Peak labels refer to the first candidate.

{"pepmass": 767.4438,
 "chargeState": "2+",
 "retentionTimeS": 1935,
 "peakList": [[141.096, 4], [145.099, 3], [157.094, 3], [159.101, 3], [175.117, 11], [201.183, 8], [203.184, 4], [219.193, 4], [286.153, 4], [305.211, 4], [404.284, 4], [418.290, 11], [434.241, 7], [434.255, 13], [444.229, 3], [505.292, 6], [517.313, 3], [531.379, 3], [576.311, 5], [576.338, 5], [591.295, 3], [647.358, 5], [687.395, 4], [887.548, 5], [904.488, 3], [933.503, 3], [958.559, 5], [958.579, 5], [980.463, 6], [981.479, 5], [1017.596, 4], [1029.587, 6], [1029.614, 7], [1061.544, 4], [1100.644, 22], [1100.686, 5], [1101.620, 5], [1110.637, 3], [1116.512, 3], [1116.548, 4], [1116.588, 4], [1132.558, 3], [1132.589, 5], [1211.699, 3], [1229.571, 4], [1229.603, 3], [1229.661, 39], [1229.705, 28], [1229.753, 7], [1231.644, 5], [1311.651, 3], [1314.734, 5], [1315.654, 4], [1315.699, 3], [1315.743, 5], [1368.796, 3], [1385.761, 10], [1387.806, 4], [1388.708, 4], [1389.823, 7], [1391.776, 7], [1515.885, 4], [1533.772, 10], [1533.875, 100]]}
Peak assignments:
y_1 175.12
y_2-NH3 286.15
whole tag 305.21
b_1 434.26
b_2 505.29
y_4 517.31
b_3 576.34
b_4 647.36
y_8 887.55
b_7 904.49
y_9 958.56
b_8 1017.60
y_10 1029.61
y_11 1100.64
Putative IDs:
1. [iTRAQ8plex]-EAAASLGLTLQR	almost certain, 99%
Mods: an iTRAQ 8-plex tag on the N-terminus
Molecular formula: C59[13C]7H116N19[15N]O21
Calculated mass: 1532.8829 Da
Backbone bonds with an ion: 7 of 11
From protein: SUN domain-containing protein (SUN2, A0ABI7YQ98)
Position in protein: 532-543
Neutral mass: 1532.873 Da
Residues whose order the peaks leave open: S5-G7, T9-Q11

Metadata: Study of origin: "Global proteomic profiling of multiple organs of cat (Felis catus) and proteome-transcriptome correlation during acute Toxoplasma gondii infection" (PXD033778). The sample derives from Felis catus. Sample details: time: 7 days post-infection. Digested with trypsin. Acquisition instrument: TripleTOF 5600.